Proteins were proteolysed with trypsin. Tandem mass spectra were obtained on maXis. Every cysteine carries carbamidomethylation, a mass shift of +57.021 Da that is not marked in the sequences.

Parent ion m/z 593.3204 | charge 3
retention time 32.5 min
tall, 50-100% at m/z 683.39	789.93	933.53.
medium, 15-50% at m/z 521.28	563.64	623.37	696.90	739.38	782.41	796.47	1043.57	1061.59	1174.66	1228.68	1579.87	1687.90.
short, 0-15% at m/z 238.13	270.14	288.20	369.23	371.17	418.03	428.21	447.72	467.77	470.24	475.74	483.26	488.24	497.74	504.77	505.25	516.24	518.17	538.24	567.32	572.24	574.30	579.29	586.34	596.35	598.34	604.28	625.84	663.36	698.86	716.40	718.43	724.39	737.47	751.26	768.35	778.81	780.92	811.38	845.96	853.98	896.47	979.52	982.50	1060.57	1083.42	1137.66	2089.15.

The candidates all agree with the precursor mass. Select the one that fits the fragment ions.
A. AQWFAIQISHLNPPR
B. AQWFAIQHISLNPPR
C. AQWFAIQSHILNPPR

B
Series b and y, matched ions: 9 for A, 12 for B and 9 for C.

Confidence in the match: 99%
Peaks accounted for: 369.23 [y3] | 483.26 [y4] | 596.35 [y5] | 604.28 [b5] | 683.39 [y6] | 696.90 [y12++] | 780.92 [y13-H2O++] | 789.93 [y13++] | 796.47 [y7] | 933.53 [y8] | 982.50 [b8] | 1043.57 [y9-H2O] | 1061.59 [y9] | 1174.66 [y10] | 1228.68 [y11-NH3]